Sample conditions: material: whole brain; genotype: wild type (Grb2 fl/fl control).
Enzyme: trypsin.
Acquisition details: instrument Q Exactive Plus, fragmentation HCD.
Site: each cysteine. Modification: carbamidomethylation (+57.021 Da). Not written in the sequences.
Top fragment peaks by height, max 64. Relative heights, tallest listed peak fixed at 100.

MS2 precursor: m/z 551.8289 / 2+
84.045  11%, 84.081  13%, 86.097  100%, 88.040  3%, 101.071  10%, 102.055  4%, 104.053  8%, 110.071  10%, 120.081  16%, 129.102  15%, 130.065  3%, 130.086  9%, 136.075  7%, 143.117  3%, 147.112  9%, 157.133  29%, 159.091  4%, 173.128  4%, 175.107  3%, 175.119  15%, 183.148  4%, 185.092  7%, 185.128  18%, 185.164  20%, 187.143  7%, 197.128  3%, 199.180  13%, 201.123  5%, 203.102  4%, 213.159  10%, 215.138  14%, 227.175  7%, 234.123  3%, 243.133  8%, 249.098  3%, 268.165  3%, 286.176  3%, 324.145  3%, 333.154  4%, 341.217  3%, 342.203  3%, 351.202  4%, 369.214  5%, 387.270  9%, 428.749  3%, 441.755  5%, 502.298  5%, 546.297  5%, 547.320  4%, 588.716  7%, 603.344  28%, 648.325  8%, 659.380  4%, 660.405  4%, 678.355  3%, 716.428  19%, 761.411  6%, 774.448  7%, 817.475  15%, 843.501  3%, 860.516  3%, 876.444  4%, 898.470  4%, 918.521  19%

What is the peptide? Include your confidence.
ALTTITDLVR (0.99)

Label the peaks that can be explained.
y1 at 175.12 | y3 at 387.27 | y4 at 502.30 | y5 at 603.34 | y6 at 716.43 | y7 at 817.48 | y8 at 918.52 | b2 at 185.13 | b3 at 286.18 | b3-H2O at 268.17 | b4-H2O at 369.21 | a2 at 157.13 | internal-TT-CO at 175.11 | internal-TT-H2O at 185.09 | internal-LV-CO at 185.16 | internal-LT-CO at 187.14 | internal-LT-H2O at 197.13 | internal-TT at 203.10 | internal-LV at 213.16 | internal-LT at 215.14 | imm L/I at 86.10 | imm D at 88.04

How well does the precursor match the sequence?
Error +3.5 ppm vs. calculated m/z 551.8270.

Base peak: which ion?
That peak, m/z 86.097, is imm L/I: the immonium ion of leucine or isoleucine.